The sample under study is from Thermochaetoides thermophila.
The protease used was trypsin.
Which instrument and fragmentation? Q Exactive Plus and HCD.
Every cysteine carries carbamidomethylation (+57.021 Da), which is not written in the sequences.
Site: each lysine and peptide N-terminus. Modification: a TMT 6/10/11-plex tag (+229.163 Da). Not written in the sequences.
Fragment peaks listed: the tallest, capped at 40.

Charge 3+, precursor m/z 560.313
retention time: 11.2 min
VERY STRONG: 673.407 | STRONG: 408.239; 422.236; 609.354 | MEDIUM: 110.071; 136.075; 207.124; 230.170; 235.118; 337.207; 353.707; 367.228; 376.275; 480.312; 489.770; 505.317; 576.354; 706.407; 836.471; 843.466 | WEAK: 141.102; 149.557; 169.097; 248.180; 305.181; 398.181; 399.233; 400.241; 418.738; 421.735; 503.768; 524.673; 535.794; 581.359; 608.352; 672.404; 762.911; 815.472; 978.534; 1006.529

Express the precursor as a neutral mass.
The calculation (m/z − 1.00728) × 3 returns 1677.917 Da.

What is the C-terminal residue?
Lysine, written K.

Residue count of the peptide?
The peptide is 10 residues long.

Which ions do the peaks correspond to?
376.28 is y1 +K, 505.32 is y2 +E, 576.35 is y3 +A, 673.41 is y4 +P, 337.21 is y4(2+), 836.47 is y5 +Y, 418.74 is y5(2+), 535.79 is y7(2+) +PH, 367.23 is b1 +H, 480.31 is b2 +L, 609.35 is b3 +E, 305.18 is b3(2+), 706.41 is b4 +P, 353.71 is b4(2+), 843.47 is b5 +H, 422.24 is b5(2+), 1006.53 is b6 +Y, 503.77 is b6(2+), 581.36 is a3, 815.47 is a5, 978.53 is a6, 141.10 is internal PA-28, 169.10 is internal PA, 207.12 is internal PH-28, 235.12 is internal PH, 398.18 is internal PHY, 110.07 is imm. H, 136.08 is imm. Y, 230.17 is whole tag

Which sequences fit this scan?
1) HLEPHYPAEK: 0.99

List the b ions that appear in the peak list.
b1, b2, b3, b4, b5 and b6.

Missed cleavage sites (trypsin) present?
No missed cleavages.

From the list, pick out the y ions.
y1, y2, y3, y4, y5 and y7.

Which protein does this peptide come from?
2-methylcitrate dehydratase-like protein (CTHT_0013170, G0S1D1, Chaetomium thermophilum), residues 522 to 531.